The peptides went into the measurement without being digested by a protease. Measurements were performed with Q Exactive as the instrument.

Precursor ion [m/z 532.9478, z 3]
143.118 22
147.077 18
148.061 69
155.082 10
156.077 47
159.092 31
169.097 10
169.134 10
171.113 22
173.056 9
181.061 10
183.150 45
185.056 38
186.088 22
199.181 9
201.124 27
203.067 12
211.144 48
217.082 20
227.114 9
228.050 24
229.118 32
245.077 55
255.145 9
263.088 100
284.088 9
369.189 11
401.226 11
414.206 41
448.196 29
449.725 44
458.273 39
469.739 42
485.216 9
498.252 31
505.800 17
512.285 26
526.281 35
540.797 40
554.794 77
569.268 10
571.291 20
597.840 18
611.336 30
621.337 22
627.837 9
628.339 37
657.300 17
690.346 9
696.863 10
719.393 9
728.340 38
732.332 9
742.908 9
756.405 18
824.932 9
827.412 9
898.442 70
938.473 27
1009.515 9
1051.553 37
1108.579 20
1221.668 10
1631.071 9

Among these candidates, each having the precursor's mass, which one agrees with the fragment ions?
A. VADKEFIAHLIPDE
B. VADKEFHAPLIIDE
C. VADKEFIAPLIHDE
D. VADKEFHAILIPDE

Result: B, VADKEFHAPLIIDE.

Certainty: 99%
Annotated peaks: 143.118 (a2) | 148.061 (y1) | 171.113 (b2) | 245.077 (y2-H2O) | 263.088 (y2) | 414.206 (b7++) | 449.725 (b8++) | 485.216 (int. EFHA) | 498.252 (b9++) | 554.794 (b10++) | 611.336 (b11++) | 690.346 (b6) | 827.412 (b7) | 898.442 (b8) | 1108.579 (b10) | 1221.668 (b11)